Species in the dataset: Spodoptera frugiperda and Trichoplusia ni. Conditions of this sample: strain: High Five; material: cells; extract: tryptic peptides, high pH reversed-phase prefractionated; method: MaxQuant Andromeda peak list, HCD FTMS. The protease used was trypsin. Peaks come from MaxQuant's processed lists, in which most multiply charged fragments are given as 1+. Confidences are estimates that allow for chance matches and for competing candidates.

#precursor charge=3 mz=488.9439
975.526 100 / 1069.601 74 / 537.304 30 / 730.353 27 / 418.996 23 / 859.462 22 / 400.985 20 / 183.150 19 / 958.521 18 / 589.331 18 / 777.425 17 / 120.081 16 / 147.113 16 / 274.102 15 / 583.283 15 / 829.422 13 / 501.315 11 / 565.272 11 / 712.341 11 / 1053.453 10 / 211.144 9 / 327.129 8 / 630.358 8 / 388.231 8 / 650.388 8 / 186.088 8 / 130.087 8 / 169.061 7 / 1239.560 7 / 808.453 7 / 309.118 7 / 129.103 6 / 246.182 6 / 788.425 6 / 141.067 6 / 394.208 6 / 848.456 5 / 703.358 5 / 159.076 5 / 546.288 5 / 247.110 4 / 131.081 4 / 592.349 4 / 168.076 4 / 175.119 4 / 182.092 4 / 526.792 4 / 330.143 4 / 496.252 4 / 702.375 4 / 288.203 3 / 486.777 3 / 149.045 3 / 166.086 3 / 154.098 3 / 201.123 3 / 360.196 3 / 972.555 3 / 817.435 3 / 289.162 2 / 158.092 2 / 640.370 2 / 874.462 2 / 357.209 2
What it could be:
* ANPLPIANKEELR [99%]
Formula: C64H109N19O20
Calculated mass: 1463.8096 Da
Mass error: +0.2 ppm
Matched intensity: 24%
Protein match: Protein SON-like isoform X1 (LOC113505218, A0A7E5WTM6)
Protein positions: 503-515
Measured neutral mass: 1463.810 Da
Residues whose order the peaks leave open: A1-N2, P3-L4, N8-K9
Peak labels:
  158.092 a(2)
  168.076 b(2)-H2O
  169.061 b(2)-NH3
  175.119 y(1)
  186.088 b(2)
  288.203 y(2)
  486.777 y(8)(2+)
  526.792 y(9)-NH3(2+)
  546.288 y(4)
  589.331 b(6)-NH3
  640.370 y(11)(2+)
  788.425 y(6)
  859.462 y(7)
  972.555 y(8)
  1069.601 y(9)